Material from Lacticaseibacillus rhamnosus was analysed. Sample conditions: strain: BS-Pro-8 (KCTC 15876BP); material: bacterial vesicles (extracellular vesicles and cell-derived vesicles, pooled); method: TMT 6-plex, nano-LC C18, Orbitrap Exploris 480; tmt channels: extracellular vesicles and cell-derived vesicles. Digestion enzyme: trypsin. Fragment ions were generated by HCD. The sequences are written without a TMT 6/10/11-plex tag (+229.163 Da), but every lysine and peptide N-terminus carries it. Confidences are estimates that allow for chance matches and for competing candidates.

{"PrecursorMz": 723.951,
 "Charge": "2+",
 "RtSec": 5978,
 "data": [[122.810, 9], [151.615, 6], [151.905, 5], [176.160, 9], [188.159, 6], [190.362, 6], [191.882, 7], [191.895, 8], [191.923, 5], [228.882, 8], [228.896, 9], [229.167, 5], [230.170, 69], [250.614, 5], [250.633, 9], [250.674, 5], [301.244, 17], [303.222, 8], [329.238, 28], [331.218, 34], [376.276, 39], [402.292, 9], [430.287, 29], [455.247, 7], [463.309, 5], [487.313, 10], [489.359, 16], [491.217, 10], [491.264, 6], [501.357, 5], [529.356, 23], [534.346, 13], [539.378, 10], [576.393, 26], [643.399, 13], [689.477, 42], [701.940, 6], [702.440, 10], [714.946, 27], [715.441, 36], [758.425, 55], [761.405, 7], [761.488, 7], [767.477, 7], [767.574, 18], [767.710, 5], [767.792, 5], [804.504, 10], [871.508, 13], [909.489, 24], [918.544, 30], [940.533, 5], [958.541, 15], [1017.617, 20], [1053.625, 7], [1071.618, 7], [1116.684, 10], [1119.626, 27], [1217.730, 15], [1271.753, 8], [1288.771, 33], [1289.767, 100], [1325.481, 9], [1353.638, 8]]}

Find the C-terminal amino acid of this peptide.
Residue: lysine (K).

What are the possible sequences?
TVVNDISLK
Confidence: 0.99

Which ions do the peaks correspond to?
230.170 = whole tag; 303.222 = a1; 331.218 = b1; 376.276 = y1; 402.292 = a2; 430.287 = b2; 489.359 = y2; 501.357 = a3; 529.356 = b3; 576.393 = y3; 643.399 = b4; 689.477 = y4; 714.946 = precursor-H2O++; 715.441 = precursor-NH3++; 758.425 = b5; 804.504 = y5; 871.508 = b6; 918.544 = y6; 940.533 = b7-H2O; 958.541 = b7; 1017.617 = y7; 1053.625 = b8-H2O; 1071.618 = b8; 1116.684 = y8